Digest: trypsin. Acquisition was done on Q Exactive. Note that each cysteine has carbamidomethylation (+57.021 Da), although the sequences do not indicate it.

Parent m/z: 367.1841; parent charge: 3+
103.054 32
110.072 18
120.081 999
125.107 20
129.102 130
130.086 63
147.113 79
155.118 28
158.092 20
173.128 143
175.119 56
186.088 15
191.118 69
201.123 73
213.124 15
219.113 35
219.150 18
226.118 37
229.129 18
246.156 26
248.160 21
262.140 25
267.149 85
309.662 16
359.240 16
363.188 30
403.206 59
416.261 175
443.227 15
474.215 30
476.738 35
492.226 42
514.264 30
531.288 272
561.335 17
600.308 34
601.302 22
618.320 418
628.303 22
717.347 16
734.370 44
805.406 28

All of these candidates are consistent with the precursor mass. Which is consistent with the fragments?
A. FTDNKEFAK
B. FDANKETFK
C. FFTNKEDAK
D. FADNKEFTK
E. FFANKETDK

Answer E: FFANKETDK.

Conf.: high
Ions assigned: 120.081 immonium F, 129.102 y1-H2O, 130.086 y1-NH3, 147.113 y1, 158.092 int. AN-CO, 186.088 int. AN, 191.118 int. FA-CO, 219.113 int. FA, 262.140 y2, 267.149 a2, 363.188 y3, 403.206 y7²⁺, 443.227 int. ANKE, 474.215 y4-H2O, 476.738 y8²⁺, 492.226 y4, 717.347 y6-NH3, 734.370 y6, 805.406 y7